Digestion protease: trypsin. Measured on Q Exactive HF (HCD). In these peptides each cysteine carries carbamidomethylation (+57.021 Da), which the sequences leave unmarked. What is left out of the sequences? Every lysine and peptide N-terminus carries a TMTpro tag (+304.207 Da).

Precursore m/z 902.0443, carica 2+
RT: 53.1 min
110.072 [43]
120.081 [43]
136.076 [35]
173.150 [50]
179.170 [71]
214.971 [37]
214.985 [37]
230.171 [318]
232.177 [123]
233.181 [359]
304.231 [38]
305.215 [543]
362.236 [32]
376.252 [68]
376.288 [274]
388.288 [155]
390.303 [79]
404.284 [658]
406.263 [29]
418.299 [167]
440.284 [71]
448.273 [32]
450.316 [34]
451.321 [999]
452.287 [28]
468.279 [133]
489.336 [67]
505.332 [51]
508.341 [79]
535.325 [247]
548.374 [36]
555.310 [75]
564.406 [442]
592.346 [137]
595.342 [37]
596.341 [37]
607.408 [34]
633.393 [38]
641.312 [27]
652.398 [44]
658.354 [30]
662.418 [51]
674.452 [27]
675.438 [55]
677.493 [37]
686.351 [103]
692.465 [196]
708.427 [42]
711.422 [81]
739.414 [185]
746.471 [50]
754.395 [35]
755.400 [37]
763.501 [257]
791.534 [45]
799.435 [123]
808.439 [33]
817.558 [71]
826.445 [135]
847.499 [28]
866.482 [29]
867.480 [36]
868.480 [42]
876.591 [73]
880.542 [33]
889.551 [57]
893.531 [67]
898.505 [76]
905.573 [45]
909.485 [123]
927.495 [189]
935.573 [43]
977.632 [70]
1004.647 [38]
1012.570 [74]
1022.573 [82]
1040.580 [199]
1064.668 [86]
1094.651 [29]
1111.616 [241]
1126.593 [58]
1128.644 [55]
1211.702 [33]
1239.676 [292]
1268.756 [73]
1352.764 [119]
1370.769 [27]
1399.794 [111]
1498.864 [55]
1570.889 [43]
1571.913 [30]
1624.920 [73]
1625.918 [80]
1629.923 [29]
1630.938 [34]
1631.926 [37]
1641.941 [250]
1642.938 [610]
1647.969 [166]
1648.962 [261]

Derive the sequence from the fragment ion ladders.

In neutral form, the 2+ precursor at m/z 902.0443 has a mass of 1802.074 Da.

y series, read from the C-terminus, beginning at water plus a proton (19.018):
y1 451.321: +432.303 = K(+304.21)
y2 564.406: +113.085 = L/I
y3 692.465: +128.059 = Q
y4 763.501: +71.036 = A
y5 876.591: +113.090 = L/I
y6 977.632: +101.041 = T
y7 1064.668: +87.036 = S
y9 1268.756: +204.088 = a gap consistent with F + G
y10 1399.794: +131.038 = M
The whole peptide (MH+) lies 403.29 above the last y ion, matching V with the terminal +304.21

b series read N-terminus first; origin at a proton (1.007):
b1 404.284: +403.277 = V with the terminal +304.21
b2 535.325: +131.041 = M
b3 592.346: +57.021 = G
b4 739.414: +147.068 = F
b5 826.445: +87.031 = S
b6 927.495: +101.050 = T
b7 1040.580: +113.085 = L/I
b8 1111.616: +71.036 = A
b9 1239.676: +128.060 = Q
b10 1352.764: +113.088 = L/I
Gap from the last b ion to MH+ - H2O: 432.31 = K(+304.21)

For the matched peptide, VMGFSTLAQLK, the calculated mass is 1802.062 Da. Telling L from I takes more than these masses.

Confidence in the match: very strong
Peak identities: 451.321 y1, 564.406 y2, 692.465 y3, 763.501 y4, 876.591 y5, 977.632 y6, 1064.668 y7, 1268.756 y9, 1399.794 y10, 404.284 b1, 535.325 b2, 592.346 b3, 739.414 b4, 826.445 b5, 927.495 b6, 1040.580 b7, 1111.616 b8, 1239.676 b9, 1352.764 b10, 674.452 y3-H2O, 675.438 y3-NH3, 746.471 y4-NH3, 808.439 b5-H2O, 909.485 b6-H2O, 1022.573 b7-H2O, 376.288 a1, 711.422 a4, 893.531 p-NH3++, 120.081 immonium F, 305.215 cleaved tag